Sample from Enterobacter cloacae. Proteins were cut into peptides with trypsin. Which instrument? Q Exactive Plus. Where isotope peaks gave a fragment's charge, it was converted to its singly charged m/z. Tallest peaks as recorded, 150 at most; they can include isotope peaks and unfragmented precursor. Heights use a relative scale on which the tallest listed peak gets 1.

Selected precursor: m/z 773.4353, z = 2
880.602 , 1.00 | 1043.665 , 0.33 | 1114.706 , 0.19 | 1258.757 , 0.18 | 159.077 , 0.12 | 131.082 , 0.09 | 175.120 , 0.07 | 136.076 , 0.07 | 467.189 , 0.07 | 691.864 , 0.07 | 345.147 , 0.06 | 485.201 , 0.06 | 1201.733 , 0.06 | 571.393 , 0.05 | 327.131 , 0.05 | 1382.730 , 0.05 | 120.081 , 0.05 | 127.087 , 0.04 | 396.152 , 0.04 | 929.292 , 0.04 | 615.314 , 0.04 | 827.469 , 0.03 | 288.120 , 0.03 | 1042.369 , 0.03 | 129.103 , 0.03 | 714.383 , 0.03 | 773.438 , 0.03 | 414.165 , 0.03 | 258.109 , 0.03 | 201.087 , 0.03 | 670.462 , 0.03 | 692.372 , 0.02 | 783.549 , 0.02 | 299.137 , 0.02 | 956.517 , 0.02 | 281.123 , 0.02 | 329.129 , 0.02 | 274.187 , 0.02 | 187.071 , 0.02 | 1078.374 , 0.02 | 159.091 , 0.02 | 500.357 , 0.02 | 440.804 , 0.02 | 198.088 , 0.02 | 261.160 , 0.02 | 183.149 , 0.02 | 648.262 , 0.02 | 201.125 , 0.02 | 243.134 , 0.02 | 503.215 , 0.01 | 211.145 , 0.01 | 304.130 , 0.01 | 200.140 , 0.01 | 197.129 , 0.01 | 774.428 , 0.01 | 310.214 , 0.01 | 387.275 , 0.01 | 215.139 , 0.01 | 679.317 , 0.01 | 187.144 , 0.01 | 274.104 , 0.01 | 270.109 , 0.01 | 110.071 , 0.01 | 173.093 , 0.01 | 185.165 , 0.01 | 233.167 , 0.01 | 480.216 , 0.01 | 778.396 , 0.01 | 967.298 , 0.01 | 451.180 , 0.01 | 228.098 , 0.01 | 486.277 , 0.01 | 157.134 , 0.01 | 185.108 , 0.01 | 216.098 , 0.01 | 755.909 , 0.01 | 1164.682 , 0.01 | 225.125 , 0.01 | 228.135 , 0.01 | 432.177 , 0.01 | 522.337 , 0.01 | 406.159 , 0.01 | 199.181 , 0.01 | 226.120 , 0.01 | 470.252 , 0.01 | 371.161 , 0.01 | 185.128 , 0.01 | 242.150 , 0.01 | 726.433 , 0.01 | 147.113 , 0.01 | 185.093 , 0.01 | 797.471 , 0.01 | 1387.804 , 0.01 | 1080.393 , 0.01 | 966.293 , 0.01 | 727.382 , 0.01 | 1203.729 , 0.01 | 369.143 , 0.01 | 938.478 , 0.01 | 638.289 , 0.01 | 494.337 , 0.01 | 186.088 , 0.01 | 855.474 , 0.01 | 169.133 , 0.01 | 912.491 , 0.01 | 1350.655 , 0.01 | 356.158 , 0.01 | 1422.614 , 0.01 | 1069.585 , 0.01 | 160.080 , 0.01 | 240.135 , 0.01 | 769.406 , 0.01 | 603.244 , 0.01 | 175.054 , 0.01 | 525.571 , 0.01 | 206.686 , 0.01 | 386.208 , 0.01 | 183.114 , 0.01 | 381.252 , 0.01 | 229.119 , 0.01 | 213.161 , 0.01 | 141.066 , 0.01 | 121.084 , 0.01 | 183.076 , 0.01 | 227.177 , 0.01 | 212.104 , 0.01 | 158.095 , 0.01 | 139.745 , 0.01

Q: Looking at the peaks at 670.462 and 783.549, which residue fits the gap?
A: The gap comes to 113.087. The residue that fits is leucine or isoleucine (L/I), residue mass 113.084.

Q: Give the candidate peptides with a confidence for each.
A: {"SAEGSAYPLVALLVR": "99%"}

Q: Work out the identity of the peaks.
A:
175.120	y1 +R
274.187	y2 +V
387.275	y3 +L
500.357	y4 +L
571.393	y5 +A
670.462	y6 +V
783.549	y7 +L
880.602	y8 +P
440.804	y8(2+)
1043.665	y9 +Y
522.337	y9(2+)
1114.706	y10 +A
1201.733	y11 +S
1258.757	y12 +G
1387.804	y13 +E
159.077	b2 +SA
288.120	b3 +E
345.147	b4 +G
432.177	b5 +S
503.215	b6 +A
158.095	y1-17
141.066	b2-18
270.109	b3-18
327.131	b4-18
414.165	b5-18
485.201	b6-18
648.262	b7-18
131.082	a2
773.438	prec(2+)
157.134	internal-AL-28
173.093	internal-AE-28
183.076	internal-AE-18
183.149	internal-PL-28
185.128	internal-AL
185.165	internal-LV-28
187.071	internal-EG
198.088	internal-GSA-18
199.181	internal-LL-28
201.087	internal-AE
211.145	internal-PL
213.161	internal-LV
216.098	internal-GSA
227.177	internal-LL
258.109	internal-AEG
274.104	internal-EGS
310.214	internal-PLV
381.252	internal-PLVA
494.337	internal-PLVAL
136.076	imm Y
160.080	b2 13C

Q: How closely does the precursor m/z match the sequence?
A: Referenced to the computed m/z of 773.4354, the error is -0.1 ppm.